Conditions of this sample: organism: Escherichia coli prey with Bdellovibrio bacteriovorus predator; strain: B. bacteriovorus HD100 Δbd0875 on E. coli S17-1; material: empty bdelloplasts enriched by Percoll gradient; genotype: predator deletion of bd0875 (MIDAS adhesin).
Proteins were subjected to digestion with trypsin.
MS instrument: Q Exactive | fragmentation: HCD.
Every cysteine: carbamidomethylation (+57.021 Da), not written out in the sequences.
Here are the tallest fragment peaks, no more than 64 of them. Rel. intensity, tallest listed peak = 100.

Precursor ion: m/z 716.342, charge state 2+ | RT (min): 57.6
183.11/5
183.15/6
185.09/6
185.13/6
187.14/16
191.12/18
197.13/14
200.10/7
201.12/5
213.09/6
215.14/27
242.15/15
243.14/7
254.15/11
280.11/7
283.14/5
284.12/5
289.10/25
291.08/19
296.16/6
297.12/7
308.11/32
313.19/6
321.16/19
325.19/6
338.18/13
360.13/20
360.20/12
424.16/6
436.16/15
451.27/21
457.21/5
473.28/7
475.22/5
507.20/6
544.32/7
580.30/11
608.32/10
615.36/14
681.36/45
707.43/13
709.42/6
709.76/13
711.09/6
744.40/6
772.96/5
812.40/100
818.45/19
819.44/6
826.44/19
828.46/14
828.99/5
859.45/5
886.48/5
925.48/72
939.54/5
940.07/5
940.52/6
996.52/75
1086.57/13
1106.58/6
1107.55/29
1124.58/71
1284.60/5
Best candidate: FCQALMTELYR (confidence 0.99)
Formula: C63H98N16O18S2; Calculated monoisotopic mass: 1430.6686 Da; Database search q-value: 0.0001; Precursor neutral mass: 1430.669 Da
Peak labels: y2+ 338.18, y3+ 451.27, y4+ 580.30, y5+ 681.36, y6+ 812.40, y7+ 925.48, y8+ 996.52, y9+ 1124.58, y10+ 1284.60, b2+ 308.11, b3+ 436.16, b4+ 507.20, y2-NH3+ 321.16, y9-H2O+ 1106.58, y9-NH3+ 1107.55, a2+ 280.11, internal AL 185.13, internal QA 200.10, internal EL-CO 215.14, internal EL 243.14, internal CQ 289.10, internal QAL 313.19, internal CQA 360.13, internal LMTE 475.22